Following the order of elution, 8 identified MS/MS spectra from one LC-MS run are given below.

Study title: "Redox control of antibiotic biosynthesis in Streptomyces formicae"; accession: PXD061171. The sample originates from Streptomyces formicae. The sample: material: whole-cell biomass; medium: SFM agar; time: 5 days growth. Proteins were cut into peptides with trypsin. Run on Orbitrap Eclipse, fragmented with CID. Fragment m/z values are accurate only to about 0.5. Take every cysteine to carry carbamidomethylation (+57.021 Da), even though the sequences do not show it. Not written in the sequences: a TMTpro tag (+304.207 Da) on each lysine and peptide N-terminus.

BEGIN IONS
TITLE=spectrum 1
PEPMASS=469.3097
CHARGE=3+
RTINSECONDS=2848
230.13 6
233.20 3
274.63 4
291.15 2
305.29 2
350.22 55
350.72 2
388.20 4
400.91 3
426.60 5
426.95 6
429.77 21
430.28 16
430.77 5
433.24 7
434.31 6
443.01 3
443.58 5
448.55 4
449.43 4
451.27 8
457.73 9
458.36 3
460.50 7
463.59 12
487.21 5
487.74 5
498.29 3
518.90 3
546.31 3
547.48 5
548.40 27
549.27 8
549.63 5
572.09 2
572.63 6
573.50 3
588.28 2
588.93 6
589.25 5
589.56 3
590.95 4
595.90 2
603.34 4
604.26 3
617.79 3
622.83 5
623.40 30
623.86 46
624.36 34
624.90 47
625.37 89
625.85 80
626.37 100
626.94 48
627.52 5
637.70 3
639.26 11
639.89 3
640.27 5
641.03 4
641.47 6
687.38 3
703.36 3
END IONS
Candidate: QLGVRPK
Probability: 0.90
Marked peaks:
| m/z | ion |
|---|---|
| 548.40 | y2 |
| 429.77 | b5(2+) |
| 463.59 | precursor-H2O(3+) |
| 549.27 | y2 13C |
| 451.27 | y1 |
| 603.34 | b3 |
| 546.31 | b2 |

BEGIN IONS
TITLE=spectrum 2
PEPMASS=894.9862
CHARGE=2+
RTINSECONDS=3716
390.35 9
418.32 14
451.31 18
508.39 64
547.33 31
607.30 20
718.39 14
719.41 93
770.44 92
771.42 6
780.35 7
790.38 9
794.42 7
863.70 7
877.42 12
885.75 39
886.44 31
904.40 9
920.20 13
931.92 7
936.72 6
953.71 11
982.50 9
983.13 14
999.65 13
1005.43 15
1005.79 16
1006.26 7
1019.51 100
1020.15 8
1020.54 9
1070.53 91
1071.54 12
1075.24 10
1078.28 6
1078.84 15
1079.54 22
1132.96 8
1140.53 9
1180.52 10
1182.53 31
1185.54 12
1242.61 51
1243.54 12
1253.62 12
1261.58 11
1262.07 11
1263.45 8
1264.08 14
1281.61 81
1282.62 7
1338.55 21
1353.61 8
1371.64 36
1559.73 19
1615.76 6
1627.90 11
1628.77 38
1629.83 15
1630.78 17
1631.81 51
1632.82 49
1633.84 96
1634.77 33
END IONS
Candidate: LEGDANDYVGK
Probability: 0.99
Marked peaks:
| m/z | ion |
|---|---|
| 1019.51 | b7 |
| 719.41 | b4 |
| 770.44 | y4 |
| 1070.53 | y7 |
| 1281.61 | b9 |
| 508.39 | y2 |
| 1242.61 | y9 |
| 885.75 | precursor-H2O(2+) |
| 1371.64 | y10 |
| 547.33 | b2 |
| 1182.53 | b8 |
| 1338.55 | b10 |
| 607.30 | y3 |
| 451.31 | y1 |
| 418.32 | b1 |
| 999.65 | y6 |
| 1071.54 | y7 13C |
| 1243.54 | y9 13C |
| 1253.62 | a9 |
| 1185.54 | y8 |
| 982.50 | y6-NH3 |
| 904.40 | b6 |
| 790.38 | b5 |
| 390.35 | a1 |
| 1353.61 | y10-H2O |
| 1282.62 | b9 13C |
| 771.42 | y4 13C |

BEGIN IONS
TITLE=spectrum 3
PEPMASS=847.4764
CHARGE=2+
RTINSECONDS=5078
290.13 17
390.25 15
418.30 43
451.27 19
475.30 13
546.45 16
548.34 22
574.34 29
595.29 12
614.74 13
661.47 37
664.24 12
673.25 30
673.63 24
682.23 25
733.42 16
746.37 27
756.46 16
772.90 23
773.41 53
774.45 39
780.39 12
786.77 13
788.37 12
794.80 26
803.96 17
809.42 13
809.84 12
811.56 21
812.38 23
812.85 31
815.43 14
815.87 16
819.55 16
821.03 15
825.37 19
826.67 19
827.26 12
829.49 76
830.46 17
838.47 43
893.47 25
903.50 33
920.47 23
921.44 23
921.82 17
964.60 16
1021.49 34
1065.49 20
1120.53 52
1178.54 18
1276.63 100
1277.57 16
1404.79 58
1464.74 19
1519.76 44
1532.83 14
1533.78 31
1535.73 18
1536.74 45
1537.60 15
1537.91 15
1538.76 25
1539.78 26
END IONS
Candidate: IGVVTFPGTLDDR
Probability: 0.99
Marked peaks:
| m/z | ion |
|---|---|
| 1276.63 | y12 |
| 1404.79 | b11 |
| 773.41 | y7 |
| 1120.53 | y10 |
| 1519.76 | b12 |
| 838.47 | precursor-H2O(2+) |
| 418.30 | b1 |
| 1021.49 | y9 |
| 903.50 | b6-H2O |
| 574.34 | b3 |
| 921.44 | b6 |
| 920.47 | y8 |
| 290.13 | y2 |
| 1277.57 | y12 13C |
| 546.45 | a3 |
| 756.46 | b5-H2O |
| 390.25 | a1 |
| 475.30 | b2 |

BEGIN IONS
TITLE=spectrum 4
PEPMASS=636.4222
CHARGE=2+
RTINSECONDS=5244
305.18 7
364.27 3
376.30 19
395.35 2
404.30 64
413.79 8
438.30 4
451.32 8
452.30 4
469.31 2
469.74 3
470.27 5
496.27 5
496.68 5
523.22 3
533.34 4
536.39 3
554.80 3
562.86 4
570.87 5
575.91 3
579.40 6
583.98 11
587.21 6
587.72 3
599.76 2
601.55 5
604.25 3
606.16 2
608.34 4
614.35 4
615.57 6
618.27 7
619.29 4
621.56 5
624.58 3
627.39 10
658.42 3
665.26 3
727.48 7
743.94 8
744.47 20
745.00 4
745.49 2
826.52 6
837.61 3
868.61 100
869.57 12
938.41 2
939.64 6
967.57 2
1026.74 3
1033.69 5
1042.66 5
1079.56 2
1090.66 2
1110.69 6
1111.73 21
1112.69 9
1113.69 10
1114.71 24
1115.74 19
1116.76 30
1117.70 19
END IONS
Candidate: VPILVLSAR
Probability: 0.99
Marked peaks:
| m/z | ion |
|---|---|
| 868.61 | y8 |
| 404.30 | b1 |
| 376.30 | a1 |
| 869.57 | y8 13C |
| 627.39 | precursor-H2O(2+) |
| 727.48 | b4 |
| 939.64 | b6 |
| 826.52 | b5 |
| 614.35 | b3 |
| 658.42 | y6 |
| 1026.74 | b7 |

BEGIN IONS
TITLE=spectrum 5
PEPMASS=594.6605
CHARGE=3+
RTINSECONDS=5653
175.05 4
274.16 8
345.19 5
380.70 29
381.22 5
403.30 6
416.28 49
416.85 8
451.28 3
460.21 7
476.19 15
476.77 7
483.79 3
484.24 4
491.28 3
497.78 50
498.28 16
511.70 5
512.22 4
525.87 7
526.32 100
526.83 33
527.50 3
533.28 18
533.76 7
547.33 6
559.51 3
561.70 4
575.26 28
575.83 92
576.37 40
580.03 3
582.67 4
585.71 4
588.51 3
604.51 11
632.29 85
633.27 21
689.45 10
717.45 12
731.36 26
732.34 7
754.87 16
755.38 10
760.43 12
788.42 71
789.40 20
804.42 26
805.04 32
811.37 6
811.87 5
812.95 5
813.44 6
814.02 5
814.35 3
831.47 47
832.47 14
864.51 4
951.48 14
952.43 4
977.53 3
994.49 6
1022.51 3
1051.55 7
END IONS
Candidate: WVVAAYGVGDWVR
Probability: 0.99
Marked peaks:
| m/z | ion |
|---|---|
| 526.32 | b7(2+) |
| 575.83 | b8(2+) |
| 632.29 | y5 |
| 788.42 | y7 |
| 497.78 | b6(2+) |
| 416.28 | b5(2+) |
| 831.47 | b5 |
| 380.70 | b4(2+) |
| 575.26 | y4 |
| 804.42 | b12(2+) |
| 731.36 | y6 |
| 633.27 | y5 13C |
| 789.40 | y7 13C |
| 754.87 | b11(2+) |
| 476.19 | y8(2+) |
| 832.47 | b5 13C |
| 951.48 | y8 |
| 760.43 | b4 |
| 604.51 | b9(2+) |
| 689.45 | b3 |
| 274.16 | y2 |
| 460.21 | y3 |
| 732.34 | y6 13C |
| 1051.55 | b7 |
| 813.44 | b5-H2O |
| 547.33 | y10(2+) |
| 994.49 | b6 |
| 511.70 | y9(2+) |
| 952.43 | y8 13C |
| 175.05 | y1 |
| 1022.51 | y9 |
| 491.28 | b1 |

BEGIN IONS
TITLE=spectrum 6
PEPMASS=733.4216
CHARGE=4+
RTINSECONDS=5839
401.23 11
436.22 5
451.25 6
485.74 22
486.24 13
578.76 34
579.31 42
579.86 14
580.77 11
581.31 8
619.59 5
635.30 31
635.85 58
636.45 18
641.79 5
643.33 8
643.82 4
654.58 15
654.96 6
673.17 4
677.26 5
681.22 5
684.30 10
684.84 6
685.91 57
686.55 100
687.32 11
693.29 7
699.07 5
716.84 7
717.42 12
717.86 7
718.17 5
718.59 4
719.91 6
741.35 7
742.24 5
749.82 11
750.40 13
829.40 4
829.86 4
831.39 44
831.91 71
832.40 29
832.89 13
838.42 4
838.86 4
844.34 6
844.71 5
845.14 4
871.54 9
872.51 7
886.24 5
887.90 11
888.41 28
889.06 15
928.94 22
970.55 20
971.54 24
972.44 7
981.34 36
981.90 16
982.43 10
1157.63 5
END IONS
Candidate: AGPLLDVWIYQPLPETKPER
Probability: 0.90
Marked peaks:
| m/z | ion |
|---|---|
| 831.91 | y11(2+) |
| 685.91 | y9(2+) |
| 981.34 | y13(2+) |
| 888.41 | y12(2+) |
| 970.55 | b7 |
| 654.58 | y13(3+) |
| 750.40 | y10(2+) |
| 401.23 | y3 |
| 871.54 | b6 |
| 643.33 | b4 |
| 886.24 | b13(2+) |

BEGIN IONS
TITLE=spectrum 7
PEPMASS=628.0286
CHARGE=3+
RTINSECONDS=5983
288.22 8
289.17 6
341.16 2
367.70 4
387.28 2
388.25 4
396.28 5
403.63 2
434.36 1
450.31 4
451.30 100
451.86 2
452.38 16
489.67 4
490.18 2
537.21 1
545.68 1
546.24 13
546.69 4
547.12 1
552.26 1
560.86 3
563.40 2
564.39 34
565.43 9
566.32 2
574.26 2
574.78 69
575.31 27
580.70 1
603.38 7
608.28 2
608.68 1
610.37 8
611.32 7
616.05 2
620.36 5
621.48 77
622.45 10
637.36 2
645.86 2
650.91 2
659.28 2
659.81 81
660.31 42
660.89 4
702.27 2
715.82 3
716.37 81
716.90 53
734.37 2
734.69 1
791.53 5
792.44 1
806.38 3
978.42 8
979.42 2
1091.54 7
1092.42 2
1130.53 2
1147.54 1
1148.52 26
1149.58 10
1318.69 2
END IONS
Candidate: EWWGDLGIGLK
Probability: 0.99
Marked peaks:
| m/z | ion |
|---|---|
| 451.30 | y1 |
| 716.37 | b10(2+) |
| 659.81 | b9(2+) |
| 621.48 | y3 |
| 574.78 | b7(2+) |
| 564.39 | y2 |
| 1148.52 | b7 |
| 546.24 | b6(2+) |
| 1149.58 | b7 13C |
| 622.45 | y3 13C |
| 565.43 | y2 13C |
| 978.42 | b5 |
| 1091.54 | b6 |
| 603.38 | y3-H2O |
| 620.36 | b2 |
| 791.53 | y5 |
| 396.28 | y5(2+) |
| 489.67 | b5(2+) |
| 367.70 | y4(2+) |
| 806.38 | b3 |
| 1318.69 | b9 |
| 979.42 | b5 13C |
| 734.37 | y4 |
| 1092.42 | b6 13C |
| 792.44 | y5 13C |

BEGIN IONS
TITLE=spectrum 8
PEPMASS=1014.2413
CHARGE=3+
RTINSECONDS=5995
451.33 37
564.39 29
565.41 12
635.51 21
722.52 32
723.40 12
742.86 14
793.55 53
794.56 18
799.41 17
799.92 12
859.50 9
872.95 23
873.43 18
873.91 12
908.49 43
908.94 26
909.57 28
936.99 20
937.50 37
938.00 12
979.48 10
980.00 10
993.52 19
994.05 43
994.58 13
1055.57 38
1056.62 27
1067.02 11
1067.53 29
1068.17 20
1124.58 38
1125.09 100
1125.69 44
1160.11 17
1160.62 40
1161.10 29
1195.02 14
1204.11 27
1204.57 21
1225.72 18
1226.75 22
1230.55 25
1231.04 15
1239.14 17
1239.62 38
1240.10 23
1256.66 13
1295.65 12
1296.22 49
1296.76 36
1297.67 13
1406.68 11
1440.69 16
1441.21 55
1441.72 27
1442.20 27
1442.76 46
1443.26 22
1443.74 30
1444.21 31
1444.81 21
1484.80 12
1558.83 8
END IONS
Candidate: TQRPEVAGLGGLGGFAGLFDASALK
Probability: 0.99
Marked peaks:
| m/z | ion |
|---|---|
| 1125.09 | b20(2+) |
| 793.55 | y5 |
| 1125.69 | b8-H2O |
| 994.05 | b18(2+) |
| 1160.62 | b21(2+) |
| 1055.57 | y7 |
| 1239.62 | b23(2+) |
| 937.50 | b17(2+) |
| 451.33 | y1 |
| 1296.76 | y10 |
| 722.52 | y4 |
| 564.39 | y2 |
| 1067.53 | b19(2+) |
| 1204.11 | b22(2+) |
| 1056.62 | y7 13C |
| 908.94 | b16(2+) |
| 872.95 | b15(2+) |
| 635.51 | y3 |
| 1225.72 | y9 |
| 794.56 | y5 13C |
| 799.41 | b14(2+) |
| 1297.67 | y10 13C |
| 1256.66 | b9 |
| 723.40 | y4 13C |
| 565.41 | y2 13C |
| 1295.65 | b24(2+) or b10-H2O |